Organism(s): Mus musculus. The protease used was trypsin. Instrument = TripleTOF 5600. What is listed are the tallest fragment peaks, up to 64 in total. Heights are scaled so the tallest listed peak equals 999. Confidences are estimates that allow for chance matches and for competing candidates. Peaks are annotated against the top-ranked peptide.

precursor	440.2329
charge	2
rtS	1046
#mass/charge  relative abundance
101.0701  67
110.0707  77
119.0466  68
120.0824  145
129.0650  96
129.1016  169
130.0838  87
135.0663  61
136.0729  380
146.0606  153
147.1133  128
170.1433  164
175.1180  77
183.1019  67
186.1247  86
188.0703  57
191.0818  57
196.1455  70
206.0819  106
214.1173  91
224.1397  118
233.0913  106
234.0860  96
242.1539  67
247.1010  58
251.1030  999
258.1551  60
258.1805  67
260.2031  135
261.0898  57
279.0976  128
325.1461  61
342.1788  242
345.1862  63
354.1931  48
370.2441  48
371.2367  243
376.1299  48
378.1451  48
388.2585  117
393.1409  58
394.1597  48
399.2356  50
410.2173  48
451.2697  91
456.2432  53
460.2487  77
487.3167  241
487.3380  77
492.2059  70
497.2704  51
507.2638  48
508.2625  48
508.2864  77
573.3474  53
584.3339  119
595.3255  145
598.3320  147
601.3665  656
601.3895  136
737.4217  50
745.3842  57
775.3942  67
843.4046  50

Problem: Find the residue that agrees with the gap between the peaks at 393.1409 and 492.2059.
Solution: The distance between the peaks is 99.0650, which fits the residue mass of valine (V), 99.0684.

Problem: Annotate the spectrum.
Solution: 101.07 [Imm-Q]; 129.10 [y1-H2O]; 130.08 [y1-NH3]; 136.07 [Imm-Y]; 147.11 [y1]; 186.12 [internal-NV-CO]; 214.12 [internal-NV]; 251.10 [a2]; 261.09 [b2-H2O]; 279.10 [b2]; 342.18 [internal-NVQ]; 370.24 [y3-H2O]; 388.26 [y3]; 393.14 [b3]; 487.32 [y4]; 492.21 [b4]; 584.33 [y5-NH3]; 601.37 [y5]

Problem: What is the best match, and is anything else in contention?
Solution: DYNVQIK - high

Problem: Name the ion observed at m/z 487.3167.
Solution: The peak at m/z 487.3167 comes from y4, that is, the last 4 residues (VQIK), charge 1+.